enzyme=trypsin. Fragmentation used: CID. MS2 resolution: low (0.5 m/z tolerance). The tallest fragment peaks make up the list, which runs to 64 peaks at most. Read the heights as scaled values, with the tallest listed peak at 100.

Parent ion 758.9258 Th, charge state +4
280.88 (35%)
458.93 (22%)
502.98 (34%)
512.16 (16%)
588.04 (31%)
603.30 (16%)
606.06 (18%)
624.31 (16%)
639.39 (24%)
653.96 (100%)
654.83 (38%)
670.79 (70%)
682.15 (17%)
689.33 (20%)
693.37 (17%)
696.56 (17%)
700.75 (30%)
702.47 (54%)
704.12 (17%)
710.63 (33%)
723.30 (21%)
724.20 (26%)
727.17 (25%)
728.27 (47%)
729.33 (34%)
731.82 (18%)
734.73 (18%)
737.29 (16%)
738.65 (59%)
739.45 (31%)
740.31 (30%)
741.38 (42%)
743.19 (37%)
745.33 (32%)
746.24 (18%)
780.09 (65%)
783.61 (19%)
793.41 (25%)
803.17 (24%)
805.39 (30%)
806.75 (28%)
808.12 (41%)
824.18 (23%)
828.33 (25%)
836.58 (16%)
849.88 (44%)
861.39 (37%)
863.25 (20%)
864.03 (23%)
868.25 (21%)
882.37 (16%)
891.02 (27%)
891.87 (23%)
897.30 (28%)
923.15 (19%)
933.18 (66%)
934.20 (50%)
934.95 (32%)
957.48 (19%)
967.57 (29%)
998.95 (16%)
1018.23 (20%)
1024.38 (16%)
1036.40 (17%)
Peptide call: IVAVIGAVVDVQFDEGLPPILNALEVQGR as its M+1 isotope
Conf.: 0.45
Not ruled out: IVAVIGAVVDVQFDEGLPPILN(+0.98)ALEVQGR (prob. 0.15); IVAVIGAVVDVQFDEGLPPILNALEVQ(+0.98)GR (prob. 0.10); something unlisted (prob. 0.30)
Explained peaks for the first candidate: 624.31 b7, 653.96 y12²⁺, 710.63 y13²⁺, 723.30 b8, 861.39 y16²⁺, 998.95 y18²⁺